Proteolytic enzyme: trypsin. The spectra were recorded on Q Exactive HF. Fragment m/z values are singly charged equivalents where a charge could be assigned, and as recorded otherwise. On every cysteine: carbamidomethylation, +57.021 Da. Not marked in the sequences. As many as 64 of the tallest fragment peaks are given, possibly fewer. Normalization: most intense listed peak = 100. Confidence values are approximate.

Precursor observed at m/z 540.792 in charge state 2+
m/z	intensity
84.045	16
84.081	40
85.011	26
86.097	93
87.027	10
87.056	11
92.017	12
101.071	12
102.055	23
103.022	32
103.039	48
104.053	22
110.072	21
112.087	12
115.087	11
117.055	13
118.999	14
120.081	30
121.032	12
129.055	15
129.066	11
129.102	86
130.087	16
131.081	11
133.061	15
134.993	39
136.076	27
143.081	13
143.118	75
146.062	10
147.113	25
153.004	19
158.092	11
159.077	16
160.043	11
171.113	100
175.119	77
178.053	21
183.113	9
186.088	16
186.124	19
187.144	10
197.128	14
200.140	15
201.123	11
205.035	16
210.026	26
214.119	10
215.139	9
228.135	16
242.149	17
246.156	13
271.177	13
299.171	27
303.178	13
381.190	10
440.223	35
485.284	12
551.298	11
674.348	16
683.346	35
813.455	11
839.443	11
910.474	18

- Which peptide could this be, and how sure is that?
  {"VAAGVGSVHGIN": 0.99}

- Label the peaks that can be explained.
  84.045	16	?
84.081	40	?
85.011	26	?
86.097	93	L/I immonium
87.027	10	?
87.056	11	N immonium
92.017	12	?
101.071	12	?
102.055	23	?
103.022	32	?
103.039	48	?
104.053	22	?
110.072	21	H immonium
112.087	12	?
115.087	11	?
117.055	13	?
118.999	14	?
120.081	30	?
121.032	12	?
129.055	15	?
129.066	11	?
129.102	86	?
130.087	16	?
131.081	11	?
133.061	15	y1
134.993	39	?
136.076	27	?
143.081	13	?
143.118	75	a2
146.062	10	?
147.113	25	?
153.004	19	?
158.092	11	?
159.077	16	?
160.043	11	?
171.113	100	b2
175.119	77	?
178.053	21	?
183.113	9	?
186.088	16	?
186.124	19	?
187.144	10	?
197.128	14	?
200.140	15	?
201.123	11	?
205.035	16	?
210.026	26	?
214.119	10	int. GVG
215.139	9	?
228.135	16	y2-H2O
242.149	17	b3
246.156	13	?
271.177	13	a4
299.171	27	b4
303.178	13	?
381.190	10	int. GSVH
440.223	35	y4
485.284	12	?
551.298	11	?
674.348	16	?
683.346	35	y7
813.455	11	?
839.443	11	y9
910.474	18	y10

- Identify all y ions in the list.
  y1, y4, y7, y9 and y10.

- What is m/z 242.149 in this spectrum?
  Identity of m/z 242.149: b3 - the first 3 residues (VAA), charge 1+.

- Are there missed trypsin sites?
  None.